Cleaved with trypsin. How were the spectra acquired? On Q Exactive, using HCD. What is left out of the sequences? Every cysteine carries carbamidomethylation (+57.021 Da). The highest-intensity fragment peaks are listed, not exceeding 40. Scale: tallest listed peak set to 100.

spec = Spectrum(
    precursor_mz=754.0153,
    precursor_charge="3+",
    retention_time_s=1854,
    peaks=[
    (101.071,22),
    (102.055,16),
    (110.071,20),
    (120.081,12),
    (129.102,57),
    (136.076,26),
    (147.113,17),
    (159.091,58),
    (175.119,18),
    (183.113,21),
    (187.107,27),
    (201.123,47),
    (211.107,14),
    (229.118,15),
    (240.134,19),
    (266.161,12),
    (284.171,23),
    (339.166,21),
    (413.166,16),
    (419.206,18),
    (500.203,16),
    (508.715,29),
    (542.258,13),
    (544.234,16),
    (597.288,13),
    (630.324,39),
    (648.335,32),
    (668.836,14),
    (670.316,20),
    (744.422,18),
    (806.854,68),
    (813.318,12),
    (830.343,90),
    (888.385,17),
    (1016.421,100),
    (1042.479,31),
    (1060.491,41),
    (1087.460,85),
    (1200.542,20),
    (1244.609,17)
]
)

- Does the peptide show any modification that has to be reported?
  Yes, the following: deamidation on N7.

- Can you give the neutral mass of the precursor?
  (m/z − 1.00728) × 3 = 2259.024 Da.

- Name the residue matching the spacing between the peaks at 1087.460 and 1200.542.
  A residue mass of 113.084, that of leucine or isoleucine (L/I), matches the observed gap of 113.082.

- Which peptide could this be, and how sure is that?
    EVQKYPN(deam)AELAWCQEEHK | 0.90

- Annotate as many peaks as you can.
  147.113 [y1]; 284.171 [y2]; 542.258 [y4]; 670.316 [y5]; 830.343 [y6]; 1016.421 [y7]; 508.715 [y7²⁺]; 1087.460 [y8]; 544.234 [y8²⁺]; 1200.542 [y9]; 806.854 [y13²⁺]; 888.385 [y14²⁺]; 229.118 [b2]; 648.335 [b5]; 1060.491 [b9]; 1244.609 [b11]; 129.102 [y1-H2O]; 266.161 [y2-H2O]; 813.318 [y6-NH3]; 500.203 [y7-NH3²⁺]; 211.107 [b2-H2O]; 339.166 [b3-H2O]; 630.324 [b5-H2O]; 1042.479 [b9-H2O]; 102.055 [a1]; 201.123 [a2]; 413.166 [int PN(deam)AE]; 597.288 [int PN(deam)AELA]; 101.071 [immonium Q]; 110.071 [immonium H]; 136.076 [immonium Y]; 159.091 [immonium W]

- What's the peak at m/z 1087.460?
  The peak at m/z 1087.460 is the ion y8, which here means the last 8 residues (AWCQEEHK), charge 1+.

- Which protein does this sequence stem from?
  2-oxoglutarate dehydrogenase complex component E1 (OGDH, Q02218), residues 944 to 961.